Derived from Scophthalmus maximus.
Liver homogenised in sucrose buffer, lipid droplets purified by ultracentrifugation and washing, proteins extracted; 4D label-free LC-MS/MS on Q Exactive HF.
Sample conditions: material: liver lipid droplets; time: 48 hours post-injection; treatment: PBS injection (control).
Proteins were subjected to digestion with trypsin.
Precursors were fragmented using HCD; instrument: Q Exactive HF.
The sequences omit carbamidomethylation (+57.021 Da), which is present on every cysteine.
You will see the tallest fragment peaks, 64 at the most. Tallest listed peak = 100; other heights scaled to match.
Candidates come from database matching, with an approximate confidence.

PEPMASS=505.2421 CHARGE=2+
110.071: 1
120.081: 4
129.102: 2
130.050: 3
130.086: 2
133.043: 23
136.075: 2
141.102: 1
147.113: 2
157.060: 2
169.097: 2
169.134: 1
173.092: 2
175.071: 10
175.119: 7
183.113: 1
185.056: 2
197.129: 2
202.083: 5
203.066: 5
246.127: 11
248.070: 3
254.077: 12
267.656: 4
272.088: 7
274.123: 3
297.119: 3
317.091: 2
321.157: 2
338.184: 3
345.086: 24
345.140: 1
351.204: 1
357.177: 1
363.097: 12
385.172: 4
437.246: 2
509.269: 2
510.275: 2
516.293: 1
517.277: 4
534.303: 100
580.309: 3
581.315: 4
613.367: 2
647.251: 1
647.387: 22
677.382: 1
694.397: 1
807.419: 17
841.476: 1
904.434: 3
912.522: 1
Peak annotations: 534.303 y4; 345.086 b3-H2O; 133.043 imm C(cam); 647.387 y5; 807.419 y6; 363.097 b3; 246.127 internal-CL-CO; 175.071 a2; 175.119 y1; 203.066 b2; 517.277 y4-NH3; 267.656 y4++; 274.123 internal-CL; 338.184 y2; 248.070 internal-SC; 321.157 y2-NH3; 437.246 y3; 185.056 b2-H2O; 136.075 imm Y; 197.129 internal-PV; 169.134 internal-PV-CO; 516.293 y4-H2O
Likeliest peptide: DSCLPVYR
How sure: very strong, 99%
Error: -0.2 ppm
Share of listed intensity explained: 77%
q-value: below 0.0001
Residues whose order the peaks leave open: D1-S2